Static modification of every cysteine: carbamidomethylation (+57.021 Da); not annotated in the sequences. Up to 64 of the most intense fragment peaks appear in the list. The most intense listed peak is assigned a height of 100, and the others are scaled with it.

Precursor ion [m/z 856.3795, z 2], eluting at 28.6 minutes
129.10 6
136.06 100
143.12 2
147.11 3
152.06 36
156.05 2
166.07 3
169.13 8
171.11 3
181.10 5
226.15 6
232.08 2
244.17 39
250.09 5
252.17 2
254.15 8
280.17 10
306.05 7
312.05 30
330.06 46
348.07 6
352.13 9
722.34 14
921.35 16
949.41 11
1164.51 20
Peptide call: AVT(ph)PVSQGSNSSSADPK
Estimated confidence: probable, 90%
PTMs: phosphorylation on T3
Chemical formula: C66H111N20O31P
Precursor error: -1.0 ppm
Intensity explained: 30%
Bond coverage: 6 of 16
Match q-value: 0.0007
Source protein: B-cell CLL/lymphoma 9 protein (BCL9, O00512)
Matched peaks:
129.10 6 y_1-H2O
136.06 100 ?
143.12 2 a_2
147.11 3 y_1
152.06 36 ?
156.05 2 ?
166.07 3 ?
169.13 8 ?
171.11 3 b_2
181.10 5 ?
226.15 6 y_2-H2O
232.08 2 ?
244.17 39 y_2
250.09 5 ?
252.17 2 ?
254.15 8 b_3-H3PO4
280.17 10 ?
306.05 7 ?
312.05 30 ?
330.06 46 ?
348.07 6 ?
352.13 9 b_3
722.34 14 y_15-H3PO4^2
921.35 16 ?
949.41 11 y_10
1164.51 20 y_12

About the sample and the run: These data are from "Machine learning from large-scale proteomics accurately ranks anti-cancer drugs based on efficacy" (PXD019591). Species: Homo sapiens. Recorded for this sample: material: cancer cell line. Digestion of the proteins employed trypsin. Run on Q Exactive Plus.